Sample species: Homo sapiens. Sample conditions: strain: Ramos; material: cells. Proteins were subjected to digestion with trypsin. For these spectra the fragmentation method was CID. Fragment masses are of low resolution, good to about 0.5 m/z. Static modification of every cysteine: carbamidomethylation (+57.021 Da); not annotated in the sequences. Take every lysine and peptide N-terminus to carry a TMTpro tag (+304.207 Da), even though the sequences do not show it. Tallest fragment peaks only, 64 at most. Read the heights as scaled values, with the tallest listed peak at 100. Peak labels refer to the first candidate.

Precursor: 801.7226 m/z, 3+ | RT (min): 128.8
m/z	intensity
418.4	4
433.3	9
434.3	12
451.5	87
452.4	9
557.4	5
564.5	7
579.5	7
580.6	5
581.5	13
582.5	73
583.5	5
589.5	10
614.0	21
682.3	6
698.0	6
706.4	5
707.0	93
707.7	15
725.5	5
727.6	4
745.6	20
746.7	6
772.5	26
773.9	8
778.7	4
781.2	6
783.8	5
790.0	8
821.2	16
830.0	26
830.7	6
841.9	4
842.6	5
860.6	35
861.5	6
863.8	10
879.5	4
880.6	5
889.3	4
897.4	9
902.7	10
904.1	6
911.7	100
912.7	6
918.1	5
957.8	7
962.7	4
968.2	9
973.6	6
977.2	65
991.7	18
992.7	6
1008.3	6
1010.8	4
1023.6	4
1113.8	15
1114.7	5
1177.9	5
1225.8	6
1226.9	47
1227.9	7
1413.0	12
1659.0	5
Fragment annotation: 434.3 [b_1]; 451.5 [y_1]; 452.4 [y_1 iso1]; 557.4 [b_8(2+)]; 581.5 [b_2]; 582.5 [y_2]; 583.5 [y_2 iso1]; 589.5 [y_6(2+)]; 614.0 [b_9(2+)]; 698.0 [b_10-H2O(2+)]; 707.0 [b_10(2+)]; 725.5 [b_4]; 727.6 [y_3-H2O]; 745.6 [y_3]; 746.7 [y_3 iso1]; 772.5 [b_11(2+)]; 778.7 [b_5-H2O]; 821.2 [b_12-H2O(2+)]; 830.0 [b_12(2+)]; 842.6 [y_4-H2O]; 860.6 [y_4]; 861.5 [y_4 iso1]; 902.7 [b_13-H2O(2+)]; 911.7 [b_6 or b_13(2+)]; 968.2 [b_14-H2O(2+)]; 973.6 [y_5-H2O]; 977.2 [b_14(2+)]; 991.7 [y_5]; 992.7 [y_5 iso1]; 1113.8 [b_8]; 1114.7 [b_8 iso1]; 1177.9 [y_6]; 1226.9 [b_9]; 1227.9 [b_9 iso1]; 1413.0 [b_10]; 1659.0 [b_12]
Sequences that fit:
  EFGSADSDLWMDYMK 0.99
PTMs: only the fixed ones
Chemical formula: C95[13C]14H161N19[15N]4O33S2
Theoretical neutral mass: 2402.1420 Da
Mass error: +1.7 ppm
Matched intensity: 82%
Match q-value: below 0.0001
Organism: Homo sapiens
Neutral mass: 2402.146 Da
Order not shown by the fragments: G3-S4, A5-D8